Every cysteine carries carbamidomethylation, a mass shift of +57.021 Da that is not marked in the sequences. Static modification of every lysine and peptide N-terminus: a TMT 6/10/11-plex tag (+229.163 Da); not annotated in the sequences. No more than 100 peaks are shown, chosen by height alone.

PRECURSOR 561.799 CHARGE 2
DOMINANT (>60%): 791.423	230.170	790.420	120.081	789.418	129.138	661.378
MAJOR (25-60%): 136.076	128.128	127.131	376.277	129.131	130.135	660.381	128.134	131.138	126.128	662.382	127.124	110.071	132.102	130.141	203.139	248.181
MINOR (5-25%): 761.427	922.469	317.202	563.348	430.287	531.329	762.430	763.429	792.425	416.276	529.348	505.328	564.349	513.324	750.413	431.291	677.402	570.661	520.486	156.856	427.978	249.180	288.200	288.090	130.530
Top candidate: SLTEEMAL [99%]
PTMs: only the fixed ones | Intensity explained: 53% | Backbone bonds with an ion: 7 of 7 | From protein: Dickkopf-related protein 3 (DKK3, Q9UBP4) | Residues the ladder does not order: none
Peak annotations:
230.170: intact tag
789.418: b5
129.138: tag reporter
128.128: tag reporter
127.131: tag reporter
129.131: tag reporter
130.135: tag reporter
660.381: b4
128.134: tag reporter
131.138: tag reporter
126.128: tag reporter
127.124: tag reporter
132.102: y1
130.141: tag reporter
203.139: y2
761.427: a5
317.202: b1
430.287: b2
531.329: b3
762.430: a5 isotope
763.429: a5 2nd isotope
513.324: b3-H2O

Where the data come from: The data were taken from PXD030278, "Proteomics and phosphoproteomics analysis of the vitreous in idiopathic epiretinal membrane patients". Sample source (organism): Homo sapiens. Experimental condition: material: vitreous humor. Protein cleavage by trypsin. Acquired on Orbitrap Exploris 480 with HCD.